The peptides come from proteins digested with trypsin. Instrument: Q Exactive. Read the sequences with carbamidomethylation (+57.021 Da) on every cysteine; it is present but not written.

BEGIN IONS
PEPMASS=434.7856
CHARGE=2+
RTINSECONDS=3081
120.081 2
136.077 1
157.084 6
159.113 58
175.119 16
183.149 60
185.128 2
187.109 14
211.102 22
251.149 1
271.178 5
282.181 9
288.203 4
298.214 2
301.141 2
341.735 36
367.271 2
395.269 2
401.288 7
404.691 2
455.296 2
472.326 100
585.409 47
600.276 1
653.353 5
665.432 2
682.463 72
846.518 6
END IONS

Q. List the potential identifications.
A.
* SVPIALLR | high

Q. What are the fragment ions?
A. [(159.113, "a(2)"), (175.119, "y(1)"), (185.128, "IA internal"), (187.109, "b(2)"), (271.178, "y(2)-NH3"), (282.181, "PIA internal"), (288.203, "y(2)"), (298.214, "IAL internal"), (341.735, "y(6)++"), (395.269, "PIAL internal"), (401.288, "y(3)"), (455.296, "y(4)-NH3"), (472.326, "y(4)"), (585.409, "y(5)"), (665.432, "y(6)-NH3"), (682.463, "y(6)")]

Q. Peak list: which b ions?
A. b2.

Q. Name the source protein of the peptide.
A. Transcriptional regulator, MarR family (BruAb2_1099, Q576G2), residues 30 to 37.

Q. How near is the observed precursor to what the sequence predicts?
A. Theoretical m/z 434.7844; mass error +2.8 ppm.

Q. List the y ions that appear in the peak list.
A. y1, y2, y3, y4, y5 and y6.